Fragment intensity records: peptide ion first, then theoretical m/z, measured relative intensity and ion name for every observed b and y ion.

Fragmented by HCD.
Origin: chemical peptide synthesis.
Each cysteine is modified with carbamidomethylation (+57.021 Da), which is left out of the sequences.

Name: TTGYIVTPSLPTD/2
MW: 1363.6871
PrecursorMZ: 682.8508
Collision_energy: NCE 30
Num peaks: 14
134.045 4 y(1)
203.103 5 b(2)
235.092 11 y(2)
260.124 2 b(3)
332.145 100 y(3)
423.187 11 b(4)
445.229 6 y(4)
536.271 9 b(5)
629.314 24 y(6)
635.340 7 b(6)
730.362 15 y(7)
736.388 6 b(7)
920.472 2 b(9)
1033.556 5 b(10)

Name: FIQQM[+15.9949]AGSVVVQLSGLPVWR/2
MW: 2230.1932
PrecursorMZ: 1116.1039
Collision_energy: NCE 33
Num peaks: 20
175.119 22 y(1)
261.160 14 b(2)
361.198 15 y(2)
389.218 14 b(3)
517.277 10 b(4)
557.319 100 y(4)
664.312 11 b(5)
670.404 10 y(5)
727.425 21 y(6)
814.457 45 y(7)
927.541 26 y(8)
978.471 3 b(9)
1055.600 51 y(9)
1077.540 3 b(10)
1154.668 49 y(10)
1253.736 61 y(11)
1352.805 21 y(12)
1439.837 17 y(13)
1496.858 34 y(14)
1567.896 22 y(15)

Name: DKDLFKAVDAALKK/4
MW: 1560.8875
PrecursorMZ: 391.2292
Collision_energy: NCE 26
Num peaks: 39
147.113 20 y(1)
194.650 14 y(3)²⁺
230.168 28 y(4)²⁺
244.129 14 b(2)
265.687 100 y(5)²⁺
272.504 5 y(8)³⁺
275.208 39 y(2)
315.203 11 y(9)³⁺
323.200 10 y(6)²⁺
344.850 2 b(9)³⁺
359.156 39 b(3)
364.225 6 y(10)³⁺
372.734 21 y(7)²⁺
374.205 1 b(6)²⁺
388.292 95 y(3)
392.208 2 b(11)³⁺
401.920 33 y(11)³⁺
408.253 54 y(8)²⁺
409.724 10 b(7)²⁺
440.262 28 y(12)³⁺
459.258 22 b(8)²⁺
459.329 50 y(4)
472.240 28 b(4)
472.300 25 y(9)²⁺
472.601 1 b(13)³⁺
482.961 7 y(13)³⁺
516.772 88 b(9)²⁺
530.366 18 y(5)
545.835 20 y(10)²⁺
552.290 25 b(10)²⁺
587.809 5 b(11)²⁺
619.309 21 b(5)
645.393 36 y(6)
659.890 2 y(12)²⁺
744.461 4 y(7)
747.404 5 b(6)
815.499 6 y(8)
818.441 5 b(7)
917.509 2 b(8)

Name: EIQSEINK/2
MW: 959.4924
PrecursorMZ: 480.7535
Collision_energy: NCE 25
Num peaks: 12
147.113 11 y(1)
243.134 17 b(2)
261.156 34 y(2)
359.690 33 y(6)²⁺
371.193 4 b(3)
374.240 24 y(3)
416.232 5 y(7)²⁺
458.225 2 b(4)
503.282 17 y(4)
590.314 100 y(5)
700.351 8 b(6)
718.373 57 y(6)

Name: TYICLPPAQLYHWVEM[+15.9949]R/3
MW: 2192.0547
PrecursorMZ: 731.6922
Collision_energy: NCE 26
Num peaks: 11
265.118 17 b(2)
378.202 5 b(3)
538.233 5 b(4)
651.317 3 b(5)
723.353 4 y(11)²⁺
771.880 100 y(12)²⁺
828.422 19 y(13)²⁺
908.437 28 y(14)²⁺
964.979 17 y(15)²⁺
1445.699 1 y(11)
1542.752 1 y(12)

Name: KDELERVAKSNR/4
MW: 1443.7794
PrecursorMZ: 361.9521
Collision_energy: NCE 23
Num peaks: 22
175.119 3 y(1)
188.601 4 y(3)²⁺
244.129 1 b(2)
252.648 1 y(4)²⁺
277.503 3 y(7)³⁺
288.167 2 y(5)²⁺
289.162 5 y(2)
337.701 2 y(6)²⁺
373.172 2 b(3)
376.194 24 y(3)
386.216 2 b(10)³⁺
401.226 13 y(10)³⁺
415.751 3 y(7)²⁺
435.738 2 b(7)²⁺
439.569 100 y(11)³⁺
471.256 7 b(8)²⁺
480.273 10 y(8)²⁺
504.289 4 y(4)
535.304 3 b(9)²⁺
536.815 22 y(9)²⁺
575.326 2 y(5)
601.336 2 y(10)²⁺

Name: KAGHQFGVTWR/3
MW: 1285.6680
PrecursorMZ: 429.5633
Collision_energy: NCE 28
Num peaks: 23
175.119 11 y(1)
197.614 12 b(4)²⁺
231.627 3 y(3)²⁺
261.643 20 b(5)²⁺
335.177 9 b(6)²⁺
361.198 13 y(2)
363.688 10 b(7)²⁺
383.206 3 y(6)²⁺
394.220 32 b(4)
413.222 4 b(8)²⁺
447.235 2 y(7)²⁺
462.246 59 y(3)
515.765 15 y(8)²⁺
522.278 11 b(5)
544.275 9 y(9)²⁺
561.314 20 y(4)
579.794 42 y(10)²⁺
618.336 100 y(5)
669.347 1 b(6)
726.368 5 b(7)
765.404 48 y(6)
825.437 1 b(8)
893.463 14 y(7)

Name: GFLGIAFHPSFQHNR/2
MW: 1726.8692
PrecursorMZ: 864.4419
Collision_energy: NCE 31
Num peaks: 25
175.119 6 y(1)
205.097 7 b(2)
289.162 4 y(2)
318.181 8 b(3)
375.203 21 b(4)
426.221 4 y(3)
443.220 2 y(7)²⁺
488.287 3 b(5)
511.749 8 y(8)²⁺
554.279 5 y(4)
559.324 5 b(6)
585.284 3 y(9)²⁺
620.802 8 y(10)²⁺
677.344 3 y(11)²⁺
701.348 3 y(5)
705.855 7 y(12)²⁺
762.397 6 y(13)²⁺
788.380 7 y(6)
843.451 16 b(8)
885.433 100 y(7)
1022.492 30 y(8)
1169.560 19 y(9)
1240.597 26 y(10)
1353.681 2 y(11)
1410.703 6 y(12)

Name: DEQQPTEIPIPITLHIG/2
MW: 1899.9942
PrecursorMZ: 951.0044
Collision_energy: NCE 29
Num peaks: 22
245.077 30 b(2)
326.182 22 y(3)
373.135 53 b(3)
439.266 6 y(4)
501.194 43 b(4)
540.314 17 y(5)
598.247 2 b(5)
653.398 2 y(6)
699.294 2 b(6)
700.911 12 y(13)²⁺
750.451 75 y(7)
764.940 4 y(14)²⁺
828.337 11 b(7)
863.535 3 y(8)
941.421 23 b(8)
960.588 100 y(9)
1038.474 2 b(9)
1073.672 22 y(10)
1151.558 3 b(10)
1202.714 5 y(11)
1303.762 4 y(12)
1400.815 53 y(13)

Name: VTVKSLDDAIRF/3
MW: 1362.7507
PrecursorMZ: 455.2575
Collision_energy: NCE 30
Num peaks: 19
166.086 5 y(1)
201.123 36 b(2)
253.658 2 y(4)²⁺
322.187 19 y(2)
428.287 2 b(4)
435.271 37 y(3)
506.309 41 y(4)
515.319 3 b(5)
532.790 100 y(9)²⁺
582.325 31 y(10)²⁺
621.336 45 y(5)
628.403 1 b(6)
632.848 60 y(11)²⁺
736.362 31 y(6)
743.430 3 b(7)
849.446 22 y(7)
858.457 5 b(8)
936.479 95 y(8)
1064.573 22 y(9)

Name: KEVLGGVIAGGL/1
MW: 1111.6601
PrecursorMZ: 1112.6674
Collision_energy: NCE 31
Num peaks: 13
258.145 13 b(2)
317.182 5 y(4)
357.213 13 b(3)
430.266 8 y(5)
470.297 26 b(4)
527.319 18 b(5)
584.340 32 b(6)
683.409 100 b(7)
756.461 13 y(9)
796.493 80 b(8)
867.530 59 b(9)
924.551 18 b(10)
981.573 17 b(11)

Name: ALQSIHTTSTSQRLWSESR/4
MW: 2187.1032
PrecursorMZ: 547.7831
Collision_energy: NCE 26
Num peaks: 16
175.119 1 y(1)
185.128 16 b(2)
262.151 5 y(2)
313.187 3 b(3)
559.276 14 y(14)³⁺
574.794 3 y(9)²⁺
596.971 5 y(15)³⁺
625.318 5 y(10)²⁺
625.982 52 y(16)³⁺
668.668 100 y(17)³⁺
668.834 7 y(11)²⁺
706.368 15 b(13)²⁺
719.358 11 y(12)²⁺
769.882 15 y(13)²⁺
838.411 10 y(14)²⁺
938.469 3 y(16)²⁺

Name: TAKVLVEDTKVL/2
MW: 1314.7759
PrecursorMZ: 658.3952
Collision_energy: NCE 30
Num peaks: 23
132.102 4 y(1)
173.092 20 b(2)
231.170 32 y(2)
301.187 39 b(3)
359.265 17 y(3)
400.255 100 b(4)
460.313 26 y(4)
479.266 5 b(9)²⁺
513.340 49 b(5)
543.314 19 b(10)²⁺
572.353 26 y(10)²⁺
575.340 13 y(5)
592.848 61 b(11)²⁺
607.871 9 y(11)²⁺
612.408 41 b(6)
704.383 27 y(6)
741.451 12 b(7)
803.451 28 y(7)
856.477 29 b(8)
916.535 48 y(8)
957.525 35 b(9)
1015.603 33 y(9)
1085.620 23 b(10)

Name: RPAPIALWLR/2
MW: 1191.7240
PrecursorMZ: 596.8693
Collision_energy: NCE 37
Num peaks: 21
175.119 100 y(1)
254.161 5 b(2)
288.203 9 y(2)
303.690 5 b(6)²⁺
325.198 5 b(3)
360.232 2 b(7)²⁺
434.774 14 y(7)²⁺
453.271 6 b(8)²⁺
470.292 2 y(8)²⁺
474.282 6 y(3)
535.335 8 b(5)
587.366 6 y(4)
606.372 27 b(6)
658.404 19 y(5)
719.456 58 b(7)
771.488 7 y(6)
868.540 49 y(7)
905.536 30 b(8)
939.577 23 y(8)
1018.620 19 b(9)
1036.630 94 y(9)